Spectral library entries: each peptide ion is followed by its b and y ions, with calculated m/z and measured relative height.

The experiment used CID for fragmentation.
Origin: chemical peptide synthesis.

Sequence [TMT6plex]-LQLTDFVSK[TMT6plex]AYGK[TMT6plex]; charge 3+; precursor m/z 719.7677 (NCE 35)
343.25=12 "b1"
376.28=3 "y1"
433.30=11 "y2"
471.31=12 "b2"
512.83=6 "y5^2"
556.35=23 "y6^2"
584.40=11 "b3"
596.36=18 "y3"
605.88=7 "y7^2"
667.40=24 "y4"
679.42=100 "y8^2"
685.44=4 "b4"
736.93=8 "y9^2"
745.95=20 "b9^2"
781.47=14 "b10^2"
787.45=15 "y10^2"
800.47=43 "b5"
844.00=10 "y11^2"
863.00=14 "b11^2"
891.51=5 "b12^2"
908.02=27 "y12^2"
947.54=6 "b6"
1024.66=2 "y5"
1046.61=7 "b7"
1111.69=4 "y6"
1133.64=3 "b8"
1210.76=1 "y7"
1357.82=1 "y8"

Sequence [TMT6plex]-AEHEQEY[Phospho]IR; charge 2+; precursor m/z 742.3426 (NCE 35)
288.20=4 "y2"
301.21=28 "b1"
348.68=1 "b4^2"
412.71=5 "b5^2"
430.25=100 "b2"
477.23=17 "b6^2"
527.72=9 "y7^2"
531.23=51 "y3"
567.31=55 "b3"
592.24=7 "y8^2"
598.74=67 "b7^2"
655.29=24 "b8^2"
660.28=19 "y4"
696.35=91 "b4"
788.33=3 "y5"
824.41=27 "b5"
917.38=5 "y6"
953.45=42 "b6"
1054.44=80 "y7"
1183.48=11 "y8"
1196.48=16 "b7"
1309.57=33 "b8"

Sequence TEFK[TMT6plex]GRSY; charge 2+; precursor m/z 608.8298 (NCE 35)
182.08=2 "y1"
231.10=9 "b2"
269.11=7 "y2"
368.22=3 "b4^2"
378.17=2 "b3"
420.25=6 "y5^2"
425.21=4 "y3"
474.78=57 "b6^2"
482.24=12 "y4"
493.78=100 "y6^2"
518.29=40 "b7^2"
558.31=6 "y7^2"
735.42=14 "b4"
792.45=5 "b5"
839.49=3 "y5"
986.56=5 "y6"

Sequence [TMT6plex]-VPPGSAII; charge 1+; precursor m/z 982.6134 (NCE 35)
329.24=4 "b1"
426.29=2 "b2"
523.34=7 "b3"
557.33=2 "y6"
654.38=100 "y7"
667.40=2 "b5"
738.43=5 "b6"
851.52=12 "b7"

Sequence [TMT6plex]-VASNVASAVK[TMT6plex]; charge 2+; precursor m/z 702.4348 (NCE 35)
329.24=53 "b1"
376.28=100 "y1"
400.28=34 "b2"
459.28=6 "y7^2"
475.34=49 "y2"
487.31=23 "b3"
538.32=4 "y9^2"
546.38=40 "y3"
601.35=94 "b4"
633.41=49 "y4"
771.46=51 "b6"
803.52=32 "y6"
858.49=21 "b7"
917.56=28 "y7"
929.53=36 "b8"
1004.59=40 "y8"
1028.59=57 "b9"
1075.63=79 "y9"

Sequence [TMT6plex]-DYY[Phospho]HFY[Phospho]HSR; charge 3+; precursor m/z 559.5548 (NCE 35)
175.12=12 "y1"
200.11=2 "y3^2"
262.15=14 "y2"
321.62=4 "y4^2"
345.20=32 "b1"
395.16=38 "y5^2"
399.21=30 "y3"
444.68=100 "b4^2"
463.69=41 "y6^2"
508.26=17 "b2"
518.21=64 "b5^2"
585.20=6 "y7^2"
639.73=47 "b6^2"
642.24=66 "y4"
666.73=32 "y8^2"
708.26=30 "b7^2"
751.29=51 "b3"
789.31=73 "y5"
888.35=39 "b4"
926.37=3 "y6"
1035.42=2 "b5"
1278.45=2 "b6"

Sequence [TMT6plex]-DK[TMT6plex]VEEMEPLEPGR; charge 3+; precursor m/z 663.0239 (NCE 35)
329.19=45 "y3"
334.69=2 "y6^2"
345.20=17 "b1"
351.73=4 "b2^2"
401.27=8 "b3^2"
458.24=5 "y4"
465.79=33 "b4^2"
530.31=40 "b5^2"
571.32=5 "y5"
595.83=31 "b6^2"
643.31=9 "y11^2"
668.37=33 "y6"
702.46=3 "b2"
708.88=17 "b8^2"
765.42=35 "b9^2"
797.42=7 "y7"
801.52=5 "b3"
821.94=15 "y12^2"
829.94=100 "b10^2"
878.47=4 "b11^2"
906.98=19 "b12^2"
928.46=11 "y8"
930.57=4 "b4"
1057.50=6 "y9"
1059.61=4 "b5"
1186.54=3 "y10"
1190.65=2 "b6"
1285.61=1 "y11"
1319.69=10 "b7"

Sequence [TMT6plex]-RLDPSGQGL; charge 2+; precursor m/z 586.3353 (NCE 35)
317.18=1 "y3"
356.22=2 "b4^2"
374.20=1 "y4"
386.27=5 "b1"
399.74=1 "b5^2"
428.25=4 "b6^2"
461.24=1 "y5"
492.28=14 "b7^2"
499.36=3 "b2"
520.79=19 "b8^2"
558.29=84 "y6"
614.38=100 "b3"
798.47=1 "b5"
855.49=2 "b6"
983.55=1 "b7"

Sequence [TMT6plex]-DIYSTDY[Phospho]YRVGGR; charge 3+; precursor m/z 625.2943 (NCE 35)
232.14=2 "y2"
272.67=8 "y5^2"
289.16=10 "y3"
345.20=22 "b1"
354.20=11 "y6^2"
388.23=16 "y4"
458.28=31 "b2"
475.72=100 "y7^2"
533.23=8 "y8^2"
544.33=2 "y5"
583.75=8 "y9^2"
627.27=2 "y10^2"
707.39=3 "y6"
708.38=18 "b4"
743.83=18 "b9^2"
765.34=22 "y12^2"
793.36=9 "b10^2"
809.42=7 "b5"
821.87=6 "b11^2"
850.38=16 "b12^2"
924.45=39 "b6"
950.42=4 "y7"
1065.45=3 "y8"
1166.50=2 "y9"
1167.48=5 "b7"
1253.53=2 "y10"
1330.54=1 "b8"

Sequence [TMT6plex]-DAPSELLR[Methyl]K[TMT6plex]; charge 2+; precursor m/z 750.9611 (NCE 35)
345.20=18 "b1"
376.28=14 "y1"
386.78=2 "y4^2"
416.23=10 "b2"
451.31=1 "y5^2"
543.35=7 "y7^2"
546.39=1 "y2"
563.33=5 "b8^2"
578.87=100 "y8^2"
600.32=2 "b4"
659.48=1 "y3"
729.36=10 "b5"
772.56=8 "y4"
842.45=4 "b6"
901.60=3 "y5"
955.53=5 "b7"
988.64=2 "y6"
1085.69=20 "y7"
1125.65=4 "b8"
1156.73=17 "y8"

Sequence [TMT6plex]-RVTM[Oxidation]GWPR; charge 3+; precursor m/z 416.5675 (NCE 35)
272.17=1 "y2"
395.73=100 "b5^2"
488.77=2 "b6^2"
515.27=3 "y4"